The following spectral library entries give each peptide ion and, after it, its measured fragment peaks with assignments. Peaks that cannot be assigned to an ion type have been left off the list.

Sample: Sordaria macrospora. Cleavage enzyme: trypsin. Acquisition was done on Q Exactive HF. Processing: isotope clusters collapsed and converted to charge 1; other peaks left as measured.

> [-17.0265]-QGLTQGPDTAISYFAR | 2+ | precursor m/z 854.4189
120.081 22 Imm-F
136.076 17 Imm-Y
158.093 5 y1-NH3
169.061 4 b2
175.120 35 y1
186.088 15 internal-QG
187.144 14 internal-LT-CO
197.130 22 internal-LT-H2O
201.124 3 internal-IS
212.104 22 internal-TQ-H2O
213.088 4 internal-PD
215.140 15 internal-LT
229.130 4 y2-NH3
230.114 25 internal-TQ
246.157 22 y2
254.151 22 a3
270.109 6 internal-GPD
282.144 19 b3
287.136 3 internal-TQG
365.183 83 b4-H2O
376.194 3 y3-NH3
383.192 35 b4
393.226 26 y3
493.239 16 b5-H2O
511.249 4 b5
550.262 4 b6-H2O
551.241 4 b6-NH3
556.285 16 y4
568.276 26 b6
643.322 59 y5
756.410 23 y6
827.439 28 y7
928.497 20 y8
1043.530 3 y9
1140.566 50 y10
1197.594 100 y11
Assignment confidence: 0.99